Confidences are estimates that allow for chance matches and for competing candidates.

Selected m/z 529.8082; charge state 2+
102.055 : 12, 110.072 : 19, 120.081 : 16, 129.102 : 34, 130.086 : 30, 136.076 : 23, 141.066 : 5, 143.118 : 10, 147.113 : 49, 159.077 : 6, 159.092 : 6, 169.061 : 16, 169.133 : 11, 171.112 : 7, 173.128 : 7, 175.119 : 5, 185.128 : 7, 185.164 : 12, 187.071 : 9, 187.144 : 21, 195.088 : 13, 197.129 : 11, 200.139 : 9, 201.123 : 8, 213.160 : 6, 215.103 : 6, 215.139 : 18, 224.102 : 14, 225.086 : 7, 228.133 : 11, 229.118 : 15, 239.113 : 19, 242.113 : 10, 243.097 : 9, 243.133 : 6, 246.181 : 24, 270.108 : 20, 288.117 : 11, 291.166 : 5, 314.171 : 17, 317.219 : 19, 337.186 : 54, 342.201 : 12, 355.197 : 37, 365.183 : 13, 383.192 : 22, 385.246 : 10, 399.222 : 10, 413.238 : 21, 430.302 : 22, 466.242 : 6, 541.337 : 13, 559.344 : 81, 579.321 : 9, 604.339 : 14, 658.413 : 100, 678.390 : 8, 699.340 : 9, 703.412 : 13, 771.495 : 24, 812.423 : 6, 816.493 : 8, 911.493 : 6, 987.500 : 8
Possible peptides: {"EGTLVELAVK": "almost certain"}
Precursor error: -0.1 ppm
Matched intensity: 62%
Bond coverage: 8 of 9
Species: Danio rerio
Residues the ladder does not order: E1-G2
Assigned peaks: 102.055 a1 | 129.102 y1-H2O | 130.086 y1-NH3 | 143.118 internal AV-CO | 147.113 y1 | 159.077 a2 | 169.061 b2-H2O | 171.112 internal AV | 185.128 internal LA | 185.164 internal LV-CO | 187.071 b2 | 187.144 internal TL-CO | 197.129 internal TL-H2O | 201.123 internal VE-CO | 213.160 internal LV | 215.139 internal TL | 229.118 internal VE | 243.133 internal EL | 246.181 y2 | 270.108 b3-H2O | 288.117 b3 | 314.171 internal ELA | 317.219 y3 | 342.201 internal LVE | 383.192 b4-H2O | 413.238 internal VELA | 430.302 y4 | 541.337 y5-H2O | 559.344 y5 | 658.413 y6 | 771.495 y7

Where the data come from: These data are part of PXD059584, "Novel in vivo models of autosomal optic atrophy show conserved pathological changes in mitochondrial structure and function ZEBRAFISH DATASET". The biological source of the sample is Danio rerio. Recorded for this sample: material: larval heads. Peptides were generated by digestion with trypsin. The instrument in this experiment was Q Exactive. Processing: isotope clusters collapsed and converted to charge 1; other peaks left as measured.